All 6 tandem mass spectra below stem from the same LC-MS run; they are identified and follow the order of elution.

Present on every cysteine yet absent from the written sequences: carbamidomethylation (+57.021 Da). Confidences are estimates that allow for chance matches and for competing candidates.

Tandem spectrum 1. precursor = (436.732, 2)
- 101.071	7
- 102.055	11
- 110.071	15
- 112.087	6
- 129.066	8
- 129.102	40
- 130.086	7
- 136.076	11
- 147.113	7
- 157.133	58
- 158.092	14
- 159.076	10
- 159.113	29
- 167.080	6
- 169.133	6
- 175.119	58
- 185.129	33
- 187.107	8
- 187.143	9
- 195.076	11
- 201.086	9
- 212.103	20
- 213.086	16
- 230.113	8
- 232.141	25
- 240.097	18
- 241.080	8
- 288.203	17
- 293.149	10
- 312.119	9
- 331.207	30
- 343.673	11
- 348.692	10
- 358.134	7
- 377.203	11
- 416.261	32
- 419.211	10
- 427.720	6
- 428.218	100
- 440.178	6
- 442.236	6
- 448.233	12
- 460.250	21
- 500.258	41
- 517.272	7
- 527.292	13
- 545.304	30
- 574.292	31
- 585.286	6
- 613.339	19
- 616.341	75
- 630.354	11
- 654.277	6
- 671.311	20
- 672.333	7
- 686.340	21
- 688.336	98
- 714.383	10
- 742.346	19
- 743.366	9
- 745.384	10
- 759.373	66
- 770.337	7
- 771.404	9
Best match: LANNEVGR
Match confidence: secure, 99%
Lower-ranked matches: -
Modified residues: none
Bond coverage: 7 of 7
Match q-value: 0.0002
Organism: Mus musculus
Precursor neutral mass: 871.449 Da
Interpreted peaks:
- 101.071	7 <none>
- 102.055	11 <Imm-E>
- 110.071	15 <none>
- 112.087	6 <Imm-R-NH3>
- 129.066	8 <none>
- 129.102	40 <none>
- 130.086	7 <none>
- 136.076	11 <none>
- 147.113	7 <none>
- 157.133	58 <a_2>
- 158.092	14 <y_1-NH3>
- 159.076	10 <none>
- 159.113	29 <none>
- 167.080	6 <none>
- 169.133	6 <none>
- 175.119	58 <y_1>
- 185.129	33 <b_2>
- 187.107	8 <none>
- 187.143	9 <none>
- 195.076	11 <none>
- 201.086	9 <none>
- 212.103	20 <none>
- 213.086	16 <none>
- 230.113	8 <none>
- 232.141	25 <y_2>
- 240.097	18 <none>
- 241.080	8 <none>
- 288.203	17 <none>
- 293.149	10 <none>
- 312.119	9 <none>
- 331.207	30 <y_3>
- 343.673	11 <none>
- 348.692	10 <none>
- 358.134	7 <internal NNE>
- 377.203	11 <none>
- 416.261	32 <none>
- 419.211	10 <none>
- 427.720	6 <parent-H2O++>
- 428.218	100 <parent-NH3++>
- 440.178	6 <none>
- 442.236	6 <y_4-H2O>
- 448.233	12 <none>
- 460.250	21 <y_4>
- 500.258	41 <none>
- 517.272	7 <none>
- 527.292	13 <none>
- 545.304	30 <none>
- 574.292	31 <y_5>
- 585.286	6 <none>
- 613.339	19 <none>
- 616.341	75 <none>
- 630.354	11 <none>
- 654.277	6 <none>
- 671.311	20 <y_6-NH3>
- 672.333	7 <none>
- 686.340	21 <none>
- 688.336	98 <y_6>
- 714.383	10 <none>
- 742.346	19 <y_7-NH3>
- 743.366	9 <none>
- 745.384	10 <none>
- 759.373	66 <y_7>
- 770.337	7 <none>
- 771.404	9 <none>

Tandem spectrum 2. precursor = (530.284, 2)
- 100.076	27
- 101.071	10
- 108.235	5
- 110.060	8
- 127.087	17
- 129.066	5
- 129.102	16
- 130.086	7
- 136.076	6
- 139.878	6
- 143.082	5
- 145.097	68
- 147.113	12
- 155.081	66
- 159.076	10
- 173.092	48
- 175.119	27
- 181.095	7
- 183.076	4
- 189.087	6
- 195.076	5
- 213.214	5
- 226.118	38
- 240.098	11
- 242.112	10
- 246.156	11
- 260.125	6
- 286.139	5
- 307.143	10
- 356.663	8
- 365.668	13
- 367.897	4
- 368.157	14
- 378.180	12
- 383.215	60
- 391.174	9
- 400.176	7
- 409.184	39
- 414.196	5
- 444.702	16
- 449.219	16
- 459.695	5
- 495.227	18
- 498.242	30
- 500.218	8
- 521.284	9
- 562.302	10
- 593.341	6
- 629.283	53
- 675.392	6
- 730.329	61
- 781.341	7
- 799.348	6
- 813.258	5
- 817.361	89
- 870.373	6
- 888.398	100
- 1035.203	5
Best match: QQQLLAACK
Match confidence: probable, 90%
Lower-ranked matches: -
Modified residues: only the fixed ones
Bond coverage: 6 of 8
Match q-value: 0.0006
Organism: Mus musculus
Precursor neutral mass: 1058.553 Da
Interpreted peaks:
- 100.076	27 <none>
- 101.071	10 <a_1>
- 108.235	5 <none>
- 110.060	8 <none>
- 127.087	17 <none>
- 129.066	5 <none>
- 129.102	16 <y_1-H2O>
- 130.086	7 <y_1-NH3>
- 136.076	6 <none>
- 139.878	6 <none>
- 143.082	5 <none>
- 145.097	68 <none>
- 147.113	12 <y_1>
- 155.081	66 <none>
- 159.076	10 <none>
- 173.092	48 <none>
- 175.119	27 <none>
- 181.095	7 <none>
- 183.076	4 <none>
- 189.087	6 <none>
- 195.076	5 <none>
- 213.214	5 <none>
- 226.118	38 <none>
- 240.098	11 <b_2-NH3>
- 242.112	10 <none>
- 246.156	11 <none>
- 260.125	6 <none>
- 286.139	5 <none>
- 307.143	10 <y_2>
- 356.663	8 <none>
- 365.668	13 <none>
- 367.897	4 <none>
- 368.157	14 <b_3-NH3>
- 378.180	12 <y_3>
- 383.215	60 <none>
- 391.174	9 <none>
- 400.176	7 <none>
- 409.184	39 <none>
- 414.196	5 <none>
- 444.702	16 <none>
- 449.219	16 <y_4>
- 459.695	5 <none>
- 495.227	18 <none>
- 498.242	30 <none>
- 500.218	8 <none>
- 521.284	9 <parent-H2O++>
- 562.302	10 <y_5>
- 593.341	6 <b_5-H2O>
- 629.283	53 <none>
- 675.392	6 <y_6>
- 730.329	61 <none>
- 781.341	7 <none>
- 799.348	6 <none>
- 813.258	5 <none>
- 817.361	89 <none>
- 870.373	6 <none>
- 888.398	100 <none>
- 1035.203	5 <none>

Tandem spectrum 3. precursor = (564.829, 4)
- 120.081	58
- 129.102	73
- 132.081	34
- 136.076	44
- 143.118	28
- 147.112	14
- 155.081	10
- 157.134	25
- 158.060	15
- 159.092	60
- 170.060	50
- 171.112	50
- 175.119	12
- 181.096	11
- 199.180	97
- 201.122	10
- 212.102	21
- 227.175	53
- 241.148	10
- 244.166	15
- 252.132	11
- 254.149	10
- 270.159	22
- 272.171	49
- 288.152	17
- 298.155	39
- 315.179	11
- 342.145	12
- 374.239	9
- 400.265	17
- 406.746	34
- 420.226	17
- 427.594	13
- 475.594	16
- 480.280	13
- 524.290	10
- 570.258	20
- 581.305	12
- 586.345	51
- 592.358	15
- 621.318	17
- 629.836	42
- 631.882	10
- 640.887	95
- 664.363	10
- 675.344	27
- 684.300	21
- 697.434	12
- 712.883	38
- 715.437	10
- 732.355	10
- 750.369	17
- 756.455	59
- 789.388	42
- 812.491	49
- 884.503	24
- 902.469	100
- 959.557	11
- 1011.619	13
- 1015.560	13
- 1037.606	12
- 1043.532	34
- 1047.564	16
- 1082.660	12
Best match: ALDTSYVILPTATATLRPKPK
Match confidence: probable, 90%
Lower-ranked matches: -
Modified residues: none
Bond coverage: 8 of 20
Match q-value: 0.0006
Organism: Mus musculus
Precursor neutral mass: 2255.287 Da
Interpreted peaks:
- 120.081	58 <none>
- 129.102	73 <y_1-H2O>
- 132.081	34 <none>
- 136.076	44 <Imm-Y>
- 143.118	28 <none>
- 147.112	14 <y_1>
- 155.081	10 <none>
- 157.134	25 <a_2>
- 158.060	15 <none>
- 159.092	60 <none>
- 170.060	50 <none>
- 171.112	50 <none>
- 175.119	12 <none>
- 181.096	11 <none>
- 199.180	97 <none>
- 201.122	10 <none>
- 212.102	21 <none>
- 227.175	53 <none>
- 241.148	10 <none>
- 244.166	15 <y_2>
- 252.132	11 <none>
- 254.149	10 <none>
- 270.159	22 <none>
- 272.171	49 <none>
- 288.152	17 <none>
- 298.155	39 <none>
- 315.179	11 <none>
- 342.145	12 <none>
- 374.239	9 <none>
- 400.265	17 <none>
- 406.746	34 <none>
- 420.226	17 <none>
- 427.594	13 <y_12+++>
- 475.594	16 <none>
- 480.280	13 <none>
- 524.290	10 <none>
- 570.258	20 <none>
- 581.305	12 <none>
- 586.345	51 <none>
- 592.358	15 <y_11++>
- 621.318	17 <none>
- 629.836	42 <none>
- 631.882	10 <y_12-H2O++>
- 640.887	95 <y_12++>
- 664.363	10 <none>
- 675.344	27 <none>
- 684.300	21 <none>
- 697.434	12 <y_13++>
- 712.883	38 <none>
- 715.437	10 <none>
- 732.355	10 <b_7-H2O>
- 750.369	17 <b_7>
- 756.455	59 <none>
- 789.388	42 <none>
- 812.491	49 <none>
- 884.503	24 <none>
- 902.469	100 <none>
- 959.557	11 <none>
- 1011.619	13 <y_9>
- 1015.560	13 <none>
- 1037.606	12 <none>
- 1043.532	34 <none>
- 1047.564	16 <none>
- 1082.660	12 <y_10>
Probable second peptide in the scan: WKPPM(ox)IDNPNYQGIWKPR [z=4] - y_1 175.12, y_2 272.17, b_2 315.18, y_3 400.27, y_4 586.35, y_6 756.46, y_7 884.50

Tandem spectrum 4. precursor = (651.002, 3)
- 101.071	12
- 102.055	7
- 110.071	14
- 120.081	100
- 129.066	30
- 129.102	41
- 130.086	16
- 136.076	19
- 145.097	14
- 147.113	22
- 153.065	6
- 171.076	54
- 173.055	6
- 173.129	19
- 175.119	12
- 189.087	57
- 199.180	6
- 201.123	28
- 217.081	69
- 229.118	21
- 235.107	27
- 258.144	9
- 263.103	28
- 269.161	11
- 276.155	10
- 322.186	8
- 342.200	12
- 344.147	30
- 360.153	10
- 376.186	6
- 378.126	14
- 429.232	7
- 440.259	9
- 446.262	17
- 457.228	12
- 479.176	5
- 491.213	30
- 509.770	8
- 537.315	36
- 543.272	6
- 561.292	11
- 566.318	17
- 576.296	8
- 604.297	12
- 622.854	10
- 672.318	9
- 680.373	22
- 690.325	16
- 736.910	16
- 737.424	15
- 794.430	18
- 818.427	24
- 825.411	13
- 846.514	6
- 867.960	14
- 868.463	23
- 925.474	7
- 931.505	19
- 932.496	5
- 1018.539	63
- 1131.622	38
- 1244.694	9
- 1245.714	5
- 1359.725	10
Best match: TDFDLDIISLKEDGLEK
Match confidence: secure, 99%
Lower-ranked matches: -
Modified residues: none
Bond coverage: 15 of 16
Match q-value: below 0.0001
Organism: Mus musculus
Precursor neutral mass: 1949.984 Da
Interpreted peaks:
- 101.071	12 <none>
- 102.055	7 <Imm-E>
- 110.071	14 <none>
- 120.081	100 <Imm-F>
- 129.066	30 <none>
- 129.102	41 <y_1-H2O>
- 130.086	16 <y_1-NH3>
- 136.076	19 <none>
- 145.097	14 <none>
- 147.113	22 <y_1>
- 153.065	6 <none>
- 171.076	54 <none>
- 173.055	6 <internal DG>
- 173.129	19 <internal IS-CO>
- 175.119	12 <none>
- 189.087	57 <a_2>
- 199.180	6 <none>
- 201.123	28 <internal IS>
- 217.081	69 <b_2>
- 229.118	21 <internal DL>
- 235.107	27 <internal DF-CO>
- 258.144	9 <y_2-H2O>
- 263.103	28 <internal DF>
- 269.161	11 <none>
- 276.155	10 <y_2>
- 322.186	8 <none>
- 342.200	12 <internal LDI>
- 344.147	30 <internal DLD>
- 360.153	10 <none>
- 376.186	6 <internal FDL>
- 378.126	14 <internal DFD>
- 429.232	7 <y_4-NH3>
- 440.259	9 <none>
- 446.262	17 <y_4>
- 457.228	12 <internal DLDI>
- 479.176	5 <b_4>
- 491.213	30 <internal DFDL>
- 509.770	8 <y_9++>
- 537.315	36 <none>
- 543.272	6 <y_5-H2O>
- 561.292	11 <y_5>
- 566.318	17 <y_10++>
- 576.296	8 <none>
- 604.297	12 <none>
- 622.854	10 <y_11++>
- 672.318	9 <y_6-H2O>
- 680.373	22 <y_12++>
- 690.325	16 <y_6>
- 736.910	16 <y_13++>
- 737.424	15 <none>
- 794.430	18 <y_14++>
- 818.427	24 <y_7>
- 825.411	13 <none>
- 846.514	6 <none>
- 867.960	14 <y_15++>
- 868.463	23 <y_15++ isotope>
- 925.474	7 <y_16++>
- 931.505	19 <y_8>
- 932.496	5 <none>
- 1018.539	63 <y_9>
- 1131.622	38 <y_10>
- 1244.694	9 <y_11>
- 1245.714	5 <none>
- 1359.725	10 <y_12>

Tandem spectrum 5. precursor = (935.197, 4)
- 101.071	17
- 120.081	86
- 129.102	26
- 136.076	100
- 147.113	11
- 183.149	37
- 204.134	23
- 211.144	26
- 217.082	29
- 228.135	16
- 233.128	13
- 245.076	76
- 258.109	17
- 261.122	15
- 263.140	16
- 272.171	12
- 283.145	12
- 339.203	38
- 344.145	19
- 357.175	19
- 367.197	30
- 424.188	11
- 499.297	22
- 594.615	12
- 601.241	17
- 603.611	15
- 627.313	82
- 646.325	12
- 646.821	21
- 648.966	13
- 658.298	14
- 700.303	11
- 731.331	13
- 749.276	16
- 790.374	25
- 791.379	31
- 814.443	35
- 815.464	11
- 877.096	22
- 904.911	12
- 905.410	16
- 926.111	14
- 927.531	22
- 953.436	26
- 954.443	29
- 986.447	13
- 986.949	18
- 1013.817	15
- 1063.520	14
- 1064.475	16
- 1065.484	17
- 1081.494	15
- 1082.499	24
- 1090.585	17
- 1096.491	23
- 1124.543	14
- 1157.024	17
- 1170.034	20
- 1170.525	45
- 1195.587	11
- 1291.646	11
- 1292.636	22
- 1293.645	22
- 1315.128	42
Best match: DEVQEVVYFPAVDHDAESKVECTYISIDQVPR
Match confidence: probable, 90%
Lower-ranked matches: -
Modified residues: only the fixed ones
Bond coverage: 10 of 31
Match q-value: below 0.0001
Organism: Mus musculus
Precursor neutral mass: 3736.759 Da
Interpreted peaks:
- 101.071	17 <Imm-Q>
- 120.081	86 <Imm-F>
- 129.102	26 <none>
- 136.076	100 <Imm-Y>
- 147.113	11 <none>
- 183.149	37 <none>
- 204.134	23 <none>
- 211.144	26 <none>
- 217.082	29 <a_2>
- 228.135	16 <none>
- 233.128	13 <none>
- 245.076	76 <b_2>
- 258.109	17 <none>
- 261.122	15 <none>
- 263.140	16 <none>
- 272.171	12 <y_2>
- 283.145	12 <none>
- 339.203	38 <none>
- 344.145	19 <b_3>
- 357.175	19 <internal EVQ>
- 367.197	30 <none>
- 424.188	11 <none>
- 499.297	22 <y_4>
- 594.615	12 <none>
- 601.241	17 <b_5>
- 603.611	15 <none>
- 627.313	82 <none>
- 646.325	12 <none>
- 646.821	21 <none>
- 648.966	13 <none>
- 658.298	14 <none>
- 700.303	11 <none>
- 731.331	13 <none>
- 749.276	16 <none>
- 790.374	25 <none>
- 791.379	31 <none>
- 814.443	35 <y_7>
- 815.464	11 <none>
- 877.096	22 <y_23+++>
- 904.911	12 <none>
- 905.410	16 <none>
- 926.111	14 <y_24+++>
- 927.531	22 <y_8>
- 953.436	26 <none>
- 954.443	29 <none>
- 986.447	13 <none>
- 986.949	18 <none>
- 1013.817	15 <none>
- 1063.520	14 <none>
- 1064.475	16 <none>
- 1065.484	17 <none>
- 1081.494	15 <none>
- 1082.499	24 <none>
- 1090.585	17 <y_9>
- 1096.491	23 <none>
- 1124.543	14 <none>
- 1157.024	17 <none>
- 1170.034	20 <none>
- 1170.525	45 <none>
- 1195.587	11 <none>
- 1291.646	11 <none>
- 1292.636	22 <none>
- 1293.645	22 <none>
- 1315.128	42 <y_23++>

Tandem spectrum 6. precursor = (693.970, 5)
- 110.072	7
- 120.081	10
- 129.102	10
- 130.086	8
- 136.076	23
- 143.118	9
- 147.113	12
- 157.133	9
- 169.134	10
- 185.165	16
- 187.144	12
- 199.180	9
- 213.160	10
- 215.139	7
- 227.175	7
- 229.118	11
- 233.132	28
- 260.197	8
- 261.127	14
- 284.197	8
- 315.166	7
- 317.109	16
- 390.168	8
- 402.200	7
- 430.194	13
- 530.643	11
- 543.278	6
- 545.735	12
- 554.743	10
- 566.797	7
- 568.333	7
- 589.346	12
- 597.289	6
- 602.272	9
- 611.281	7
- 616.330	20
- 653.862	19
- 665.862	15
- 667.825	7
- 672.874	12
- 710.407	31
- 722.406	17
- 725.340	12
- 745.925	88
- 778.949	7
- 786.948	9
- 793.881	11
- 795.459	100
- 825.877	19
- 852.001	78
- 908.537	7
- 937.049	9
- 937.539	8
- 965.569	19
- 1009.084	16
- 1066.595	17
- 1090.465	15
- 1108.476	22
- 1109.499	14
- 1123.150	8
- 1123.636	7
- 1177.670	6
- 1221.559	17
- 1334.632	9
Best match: M(ox)LEGPHYYTILDSGGIIVAIEHSNRPINVIK
Match confidence: secure, 99%
Lower-ranked matches: -
Modified residues: oxidation on M1
Bond coverage: 17 of 30
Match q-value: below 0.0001
Organism: Mus musculus
Precursor neutral mass: 3464.814 Da
Interpreted peaks:
- 110.072	7 <Imm-H>
- 120.081	10 <none>
- 129.102	10 <y_1-H2O>
- 130.086	8 <y_1-NH3>
- 136.076	23 <Imm-Y>
- 143.118	9 <none>
- 147.113	12 <y_1>
- 157.133	9 <none>
- 169.134	10 <none>
- 185.165	16 <internal IV-CO>
- 187.144	12 <internal TI-CO>
- 199.180	9 <internal IL-CO>
- 213.160	10 <internal IV>
- 215.139	7 <internal TI>
- 227.175	7 <internal IL>
- 229.118	11 <internal LD>
- 233.132	28 <a_2>
- 260.197	8 <y_2>
- 261.127	14 <b_2>
- 284.197	8 <internal GII>
- 315.166	7 <internal SGGI>
- 317.109	16 <internal DSGG>
- 390.168	8 <b_3>
- 402.200	7 <none>
- 430.194	13 <none>
- 530.643	11 <y_14+++>
- 543.278	6 <none>
- 545.735	12 <b_9-H2O++>
- 554.743	10 <b_9++>
- 566.797	7 <none>
- 568.333	7 <y_15+++>
- 589.346	12 <y_10++>
- 597.289	6 <none>
- 602.272	9 <b_10-H2O++>
- 611.281	7 <b_10++>
- 616.330	20 <none>
- 653.862	19 <y_11++>
- 665.862	15 <none>
- 667.825	7 <b_11++>
- 672.874	12 <none>
- 710.407	31 <y_12++>
- 722.406	17 <none>
- 725.340	12 <b_12++>
- 745.925	88 <y_13++>
- 778.949	7 <none>
- 786.948	9 <y_14-NH3++>
- 793.881	11 <none>
- 795.459	100 <y_14++>
- 825.877	19 <b_15++>
- 852.001	78 <y_15++>
- 908.537	7 <y_16++>
- 937.049	9 <y_17++>
- 937.539	8 <none>
- 965.569	19 <y_18++>
- 1009.084	16 <y_19++>
- 1066.595	17 <y_20++>
- 1090.465	15 <b_9-H2O>
- 1108.476	22 <b_9>
- 1109.499	14 <none>
- 1123.150	8 <none>
- 1123.636	7 <none>
- 1177.670	6 <y_10>
- 1221.559	17 <b_10>
- 1334.632	9 <b_11>

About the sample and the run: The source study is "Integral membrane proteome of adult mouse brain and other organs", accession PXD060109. Biological source: Mus musculus. Conditions of this sample: genotype: wild type; material: forebrain; extract: integral membrane fraction (carbonate-extracted); time: adult. Proteolysis was carried out with trypsin.